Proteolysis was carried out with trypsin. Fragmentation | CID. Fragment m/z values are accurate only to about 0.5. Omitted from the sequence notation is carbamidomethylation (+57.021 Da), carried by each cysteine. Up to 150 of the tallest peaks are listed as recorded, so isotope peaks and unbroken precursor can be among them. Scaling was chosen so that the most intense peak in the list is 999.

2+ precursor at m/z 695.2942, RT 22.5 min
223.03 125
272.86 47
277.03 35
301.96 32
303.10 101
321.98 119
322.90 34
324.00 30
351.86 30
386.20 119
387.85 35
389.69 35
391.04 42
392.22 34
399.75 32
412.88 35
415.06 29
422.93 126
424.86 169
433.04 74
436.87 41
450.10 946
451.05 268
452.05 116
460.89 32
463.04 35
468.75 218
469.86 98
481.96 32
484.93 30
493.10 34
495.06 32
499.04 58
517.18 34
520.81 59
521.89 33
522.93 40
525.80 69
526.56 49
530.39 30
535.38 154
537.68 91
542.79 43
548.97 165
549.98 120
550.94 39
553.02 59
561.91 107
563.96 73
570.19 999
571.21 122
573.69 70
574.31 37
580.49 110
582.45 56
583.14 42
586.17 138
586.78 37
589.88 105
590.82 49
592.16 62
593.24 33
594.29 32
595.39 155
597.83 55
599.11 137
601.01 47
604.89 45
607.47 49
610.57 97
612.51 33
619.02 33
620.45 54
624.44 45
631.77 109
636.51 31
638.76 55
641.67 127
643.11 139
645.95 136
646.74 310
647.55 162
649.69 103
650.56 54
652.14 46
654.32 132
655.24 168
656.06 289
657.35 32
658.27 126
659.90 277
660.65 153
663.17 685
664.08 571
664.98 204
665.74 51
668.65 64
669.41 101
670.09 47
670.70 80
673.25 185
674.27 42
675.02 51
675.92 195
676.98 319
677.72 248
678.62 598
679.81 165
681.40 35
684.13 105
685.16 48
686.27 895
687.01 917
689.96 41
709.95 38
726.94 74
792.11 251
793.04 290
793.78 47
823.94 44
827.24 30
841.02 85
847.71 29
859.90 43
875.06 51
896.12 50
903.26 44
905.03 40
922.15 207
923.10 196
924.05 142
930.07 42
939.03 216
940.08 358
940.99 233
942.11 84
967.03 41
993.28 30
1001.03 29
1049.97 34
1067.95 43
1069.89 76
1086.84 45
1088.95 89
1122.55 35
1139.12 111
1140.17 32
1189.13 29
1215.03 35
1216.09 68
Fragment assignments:
303.10  y2 +QR
450.10  y3 +M[Oxidation]
548.97  y4 +V
663.17  y5 +N
792.11  y6 +E
939.03  y7 +M[Oxidation]
1139.12  y9 +AE
570.19  y9^2
321.98  b3 +SYA
726.94  b6 +EM[Oxidation]E
841.02  b7 +N
940.08  b8 +V
223.03  a2
422.93  a4
922.15  b8-H2O or y7-NH3
686.27  precursor-H2O^2
687.01  precursor-NH3^2
940.99  b8 iso1
1140.17  y9 iso1
Leading candidate: SYAEM[Oxidation]ENVM[Oxidation]QR
Assignment confidence: near certain, 99%
Precursor error: +2.7 ppm
Explained intensity: 36%
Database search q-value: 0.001
Residues whose order the peaks leave open: S1-Y2, Q10-R11